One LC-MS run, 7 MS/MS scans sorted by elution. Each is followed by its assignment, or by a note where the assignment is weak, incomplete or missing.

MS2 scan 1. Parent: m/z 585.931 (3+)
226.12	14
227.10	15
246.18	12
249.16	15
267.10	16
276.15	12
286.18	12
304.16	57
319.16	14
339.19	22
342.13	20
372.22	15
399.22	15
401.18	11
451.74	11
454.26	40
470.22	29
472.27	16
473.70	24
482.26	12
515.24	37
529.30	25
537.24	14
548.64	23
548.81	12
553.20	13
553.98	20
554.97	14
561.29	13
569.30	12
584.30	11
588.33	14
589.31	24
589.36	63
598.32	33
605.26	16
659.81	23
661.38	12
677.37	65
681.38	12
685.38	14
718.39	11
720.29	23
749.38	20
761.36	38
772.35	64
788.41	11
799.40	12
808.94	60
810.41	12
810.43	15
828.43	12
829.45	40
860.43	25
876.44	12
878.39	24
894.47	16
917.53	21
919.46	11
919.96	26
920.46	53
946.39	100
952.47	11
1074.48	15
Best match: PDPEDKKPEDWDER (confidence 0.90)
Explained intensity: 32%
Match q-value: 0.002
Peak assignments:
y7: 946.39
y12^2+: 772.35
y2: 304.16
y12^3+: 515.24
internal PEDKK: 598.32
internal PEDK: 470.22
y7^2+: 473.70
precursor^2+: 878.39
y5: 720.29
internal DPE: 342.13
y4: 605.26
y8: 1074.48
internal DKK: 372.22
y3-18: 401.18

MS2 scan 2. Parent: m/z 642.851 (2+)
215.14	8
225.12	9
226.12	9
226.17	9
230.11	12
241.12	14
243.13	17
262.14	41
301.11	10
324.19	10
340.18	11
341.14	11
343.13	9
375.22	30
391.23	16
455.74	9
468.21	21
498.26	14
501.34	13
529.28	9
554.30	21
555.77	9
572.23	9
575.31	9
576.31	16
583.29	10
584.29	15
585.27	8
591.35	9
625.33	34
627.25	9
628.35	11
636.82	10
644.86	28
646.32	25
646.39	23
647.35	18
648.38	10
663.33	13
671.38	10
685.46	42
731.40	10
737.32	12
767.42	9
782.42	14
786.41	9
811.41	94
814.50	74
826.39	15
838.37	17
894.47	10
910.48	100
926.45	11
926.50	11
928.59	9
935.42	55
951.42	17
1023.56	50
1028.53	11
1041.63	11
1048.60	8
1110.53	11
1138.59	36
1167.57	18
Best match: SFK(+28.03)YAWVLDK (confidence 0.85); something unlisted (confidence 0.15)
Explained intensity: 36%
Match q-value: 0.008
Peak assignments:
b7: 910.48
b6: 811.41
b8: 1023.56
y2: 262.14
b9: 1138.59
b5: 625.33
y3: 375.22
b4: 554.30
b3: 391.23
y7: 894.47
b7^2+: 455.74

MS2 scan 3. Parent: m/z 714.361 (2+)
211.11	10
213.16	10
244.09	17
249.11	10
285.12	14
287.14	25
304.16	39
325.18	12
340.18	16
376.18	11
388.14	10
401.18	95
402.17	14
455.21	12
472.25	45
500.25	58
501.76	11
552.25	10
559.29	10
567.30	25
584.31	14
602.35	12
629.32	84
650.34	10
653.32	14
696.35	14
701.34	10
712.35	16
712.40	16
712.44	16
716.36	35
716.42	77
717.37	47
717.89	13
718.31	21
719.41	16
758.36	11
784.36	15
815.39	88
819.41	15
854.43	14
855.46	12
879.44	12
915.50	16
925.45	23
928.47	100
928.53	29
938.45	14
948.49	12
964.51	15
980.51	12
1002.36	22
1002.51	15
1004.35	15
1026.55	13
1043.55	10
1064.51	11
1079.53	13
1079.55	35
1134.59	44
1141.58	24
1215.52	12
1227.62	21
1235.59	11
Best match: (+26.02)-IM(+15.99)NVLGEPIDER (confidence 0.90)
Explained intensity: 40%
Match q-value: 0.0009
Peak assignments:
y8: 928.47
b3: 401.18
y7: 815.39
y5: 629.32
b4: 500.25
a4: 472.25
y2: 304.16
b2: 287.14
y10: 1141.58
internal EPI: 340.18
internal EPID: 455.21
y6: 758.36
b11-18: 1235.59

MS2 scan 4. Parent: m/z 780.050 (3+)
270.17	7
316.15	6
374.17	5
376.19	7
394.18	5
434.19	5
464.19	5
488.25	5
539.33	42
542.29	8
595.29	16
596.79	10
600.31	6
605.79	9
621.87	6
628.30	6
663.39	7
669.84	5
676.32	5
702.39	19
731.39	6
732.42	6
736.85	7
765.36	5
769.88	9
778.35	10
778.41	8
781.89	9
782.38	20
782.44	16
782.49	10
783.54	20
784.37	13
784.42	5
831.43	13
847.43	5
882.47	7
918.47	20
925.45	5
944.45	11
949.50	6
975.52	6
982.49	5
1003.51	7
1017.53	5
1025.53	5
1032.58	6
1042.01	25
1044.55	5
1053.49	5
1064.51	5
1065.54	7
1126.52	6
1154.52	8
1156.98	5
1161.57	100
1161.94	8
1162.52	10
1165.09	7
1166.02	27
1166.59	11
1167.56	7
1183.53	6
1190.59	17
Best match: (+42.01)-MTPTKPM(+15.99)VVETFSEYPPLGR (confidence 0.25); (+42.01)-M(+15.99)TPTKPMVVETFSEYPPLGR (confidence 0.10); something unlisted (confidence 0.65)
Too few site-determining ions to place the modification firmly.
Peak assignments under the best match:
y5: 539.33
y8: 918.47
y6: 702.39
y7: 831.43
y10: 1166.59
b8: 944.45
y9: 1065.54
y5^2+: 270.17
b11-18^2+: 628.30
b9-18: 1025.53

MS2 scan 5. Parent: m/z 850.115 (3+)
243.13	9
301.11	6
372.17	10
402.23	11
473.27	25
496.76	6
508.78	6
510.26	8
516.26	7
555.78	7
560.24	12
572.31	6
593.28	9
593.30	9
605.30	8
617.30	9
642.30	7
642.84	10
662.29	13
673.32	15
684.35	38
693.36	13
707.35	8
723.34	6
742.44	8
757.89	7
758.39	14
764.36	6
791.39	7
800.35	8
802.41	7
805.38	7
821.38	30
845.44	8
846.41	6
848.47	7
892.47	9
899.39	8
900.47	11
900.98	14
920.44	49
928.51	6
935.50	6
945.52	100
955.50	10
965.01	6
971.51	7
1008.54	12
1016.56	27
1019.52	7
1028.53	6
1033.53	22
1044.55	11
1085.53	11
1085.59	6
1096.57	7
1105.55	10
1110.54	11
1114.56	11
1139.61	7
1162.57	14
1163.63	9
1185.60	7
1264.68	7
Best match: (+42.01)-VETGMIKPGMVVTFAPTGLTTEVK (confidence 0.35); something unlisted (confidence 0.65)
Peak assignments:
y9: 945.52
b13-18^2+: 684.35
y10: 1016.56
y9^2+: 473.27
b6: 673.32
b14-17^2+: 758.39
b13^2+: 693.36
b5: 560.24
b9: 955.50
b3: 372.17
b12^2+: 642.84
a2: 243.13
y11: 1163.63
b17-18^2+: 892.47
b11^2+: 593.30
y8: 848.47
b14-18^2+: 757.89
y12: 1264.68
b15^2+: 802.41
b11: 1185.60
y22^2+: 1139.61
y10^2+: 508.78
y9-17: 928.51
b20-17^2+: 1028.53

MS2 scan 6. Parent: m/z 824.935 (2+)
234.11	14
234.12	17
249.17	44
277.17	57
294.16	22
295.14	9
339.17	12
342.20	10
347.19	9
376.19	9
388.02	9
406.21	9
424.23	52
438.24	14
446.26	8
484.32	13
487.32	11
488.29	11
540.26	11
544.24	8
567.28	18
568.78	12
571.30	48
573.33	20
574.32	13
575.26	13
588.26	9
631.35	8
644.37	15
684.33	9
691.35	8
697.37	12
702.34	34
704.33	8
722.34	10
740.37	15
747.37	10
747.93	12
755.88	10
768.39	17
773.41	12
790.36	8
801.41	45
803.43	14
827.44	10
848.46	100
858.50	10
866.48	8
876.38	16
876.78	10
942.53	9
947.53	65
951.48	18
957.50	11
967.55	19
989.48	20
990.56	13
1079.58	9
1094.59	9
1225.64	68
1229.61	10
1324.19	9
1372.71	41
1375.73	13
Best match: (+26.02)-LHFFMVGFAPLTSR (confidence 0.70); something unlisted (confidence 0.30)
Peak assignments:
y8: 848.46
y11: 1225.64
y9: 947.53
b2: 277.17
b3: 424.23
b4: 571.30
b6: 801.41
a2: 249.17
y12: 1372.71
b5: 702.34
y5: 573.33
y6: 644.37
a6: 773.41
internal FF: 295.14
b5-18: 684.33

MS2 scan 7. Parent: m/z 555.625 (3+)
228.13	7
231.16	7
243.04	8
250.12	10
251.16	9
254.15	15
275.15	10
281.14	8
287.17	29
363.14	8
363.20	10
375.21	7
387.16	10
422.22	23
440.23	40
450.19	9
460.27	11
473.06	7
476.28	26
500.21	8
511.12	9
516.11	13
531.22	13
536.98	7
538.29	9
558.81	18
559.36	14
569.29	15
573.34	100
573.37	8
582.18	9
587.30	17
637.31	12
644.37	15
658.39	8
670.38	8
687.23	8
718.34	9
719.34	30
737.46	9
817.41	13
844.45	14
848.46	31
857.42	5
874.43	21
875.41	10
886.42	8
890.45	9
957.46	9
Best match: (+42.01)-LHFFMVGFAPLTSR (confidence 0.90)
Explained intensity: 50%
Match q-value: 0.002
Peak assignments:
y5: 573.34
b3: 440.23
y8: 848.46
y5^2+: 287.17
y4: 476.28
b3-18: 422.22
b7: 874.43
b4: 587.30
b4-18: 569.29
y6: 644.37
b6: 817.41
y3: 363.20
b2-18: 275.15
b5: 718.34

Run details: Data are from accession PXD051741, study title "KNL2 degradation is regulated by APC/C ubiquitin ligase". This one is from Arabidopsis thaliana. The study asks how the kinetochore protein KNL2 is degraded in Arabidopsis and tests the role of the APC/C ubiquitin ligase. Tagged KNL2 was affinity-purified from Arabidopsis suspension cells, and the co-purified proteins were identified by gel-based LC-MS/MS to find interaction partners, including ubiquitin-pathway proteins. Conditions of this sample: extract: IgG bead affinity purification, in-gel tryptic digest. Digested with trypsin. For these measurements the instrument was maXis.